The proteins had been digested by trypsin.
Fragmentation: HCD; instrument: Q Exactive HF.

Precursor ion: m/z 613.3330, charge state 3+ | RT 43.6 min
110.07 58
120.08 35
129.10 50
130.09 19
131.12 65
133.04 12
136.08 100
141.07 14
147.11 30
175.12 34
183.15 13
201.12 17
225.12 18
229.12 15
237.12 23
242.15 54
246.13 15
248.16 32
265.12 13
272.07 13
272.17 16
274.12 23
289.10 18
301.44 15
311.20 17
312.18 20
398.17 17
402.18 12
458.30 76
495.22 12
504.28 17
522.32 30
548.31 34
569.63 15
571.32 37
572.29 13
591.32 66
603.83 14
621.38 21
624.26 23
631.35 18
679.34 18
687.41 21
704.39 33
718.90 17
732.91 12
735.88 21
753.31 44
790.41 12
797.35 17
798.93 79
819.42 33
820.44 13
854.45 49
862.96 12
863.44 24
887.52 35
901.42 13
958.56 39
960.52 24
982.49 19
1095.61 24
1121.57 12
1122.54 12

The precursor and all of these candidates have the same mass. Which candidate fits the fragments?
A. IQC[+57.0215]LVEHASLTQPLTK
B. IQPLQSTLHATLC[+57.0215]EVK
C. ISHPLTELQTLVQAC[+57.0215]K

Option A.

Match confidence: almost certain, 99%
Assigned peaks: 147.11 -> y1 | 248.16 -> y2 | 458.30 -> y4 | 687.41 -> y6 | 887.52 -> y8 | 958.56 -> y9 | 1095.61 -> y10 | 548.31 -> y10(2+) | 718.90 -> y13(2+) | 798.93 -> y14(2+) | 862.96 -> y15(2+) | 242.15 -> b2 | 402.18 -> b3 | 129.10 -> y1-H2O | 130.09 -> y1-NH3 | 603.83 -> y11-H2O(2+) | 790.41 -> y14-NH3(2+) | 854.45 -> y15-NH3(2+) | 225.12 -> b2-NH3 | 110.07 -> imm(H) | 133.04 -> imm(C(cam))